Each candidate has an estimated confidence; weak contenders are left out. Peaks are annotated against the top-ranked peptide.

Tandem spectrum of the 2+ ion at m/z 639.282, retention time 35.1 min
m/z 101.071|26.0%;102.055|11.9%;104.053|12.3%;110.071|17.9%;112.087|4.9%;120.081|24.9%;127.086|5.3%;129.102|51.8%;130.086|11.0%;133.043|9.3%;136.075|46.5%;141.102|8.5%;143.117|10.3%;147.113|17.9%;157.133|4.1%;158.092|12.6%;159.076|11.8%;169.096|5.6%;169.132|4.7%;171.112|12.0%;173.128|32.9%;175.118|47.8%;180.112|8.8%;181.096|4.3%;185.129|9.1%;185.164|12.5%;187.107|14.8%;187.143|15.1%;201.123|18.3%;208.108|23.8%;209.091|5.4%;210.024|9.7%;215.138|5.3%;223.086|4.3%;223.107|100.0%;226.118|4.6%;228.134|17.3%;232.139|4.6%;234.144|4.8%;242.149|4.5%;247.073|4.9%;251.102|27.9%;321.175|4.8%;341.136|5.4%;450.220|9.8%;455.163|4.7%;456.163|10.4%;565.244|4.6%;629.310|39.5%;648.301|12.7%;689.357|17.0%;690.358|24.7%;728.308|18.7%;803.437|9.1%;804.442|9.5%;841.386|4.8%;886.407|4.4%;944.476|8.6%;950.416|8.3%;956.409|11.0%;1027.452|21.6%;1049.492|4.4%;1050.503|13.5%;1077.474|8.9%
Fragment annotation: 147.113: y1 +K; 234.144: y2 +S; 321.175: y3 +S; 450.220: y4 +E; 565.244: y5 +D; 728.308: y6 +Y; 841.386: y7 +I; 956.409: y8 +D; 1027.452: y9 +A; 251.102: b2 +SY; 129.102: y1-H2O; 130.086: y1-NH3; 223.107: a2; 102.055: imm. E; 136.075: imm. Y
Best candidate: SYADIYDESSK 0.99
Mods: none
Molecular formula: C55H80N12O23
Calculated mass: 1276.5459 Da
Explained intensity: 37%
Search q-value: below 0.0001
From protein: ABC1 atypical kinase-like domain-containing protein (PANT1444_LOCUS1696, A0A7S0E079)
Taxon: Phaeocystis antarctica
Observed mass: 1276.549 Da

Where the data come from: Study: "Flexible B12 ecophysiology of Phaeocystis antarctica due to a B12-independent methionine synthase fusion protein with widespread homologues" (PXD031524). Species of origin: Phaeocystis antarctica. The study examines how the Antarctic haptophyte Phaeocystis antarctica responds to a matrix of iron and vitamin B12 conditions, testing whether it requires B12. Cultures were analysed by label-free shotgun proteomics with proteogenomics, which detected a B12-independent methionine synthase fusion protein (MetE-fusion). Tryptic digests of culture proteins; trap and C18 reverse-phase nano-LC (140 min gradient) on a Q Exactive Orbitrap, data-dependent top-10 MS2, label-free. For digestion, trypsin was used. The mass spectrometer was Q Exactive.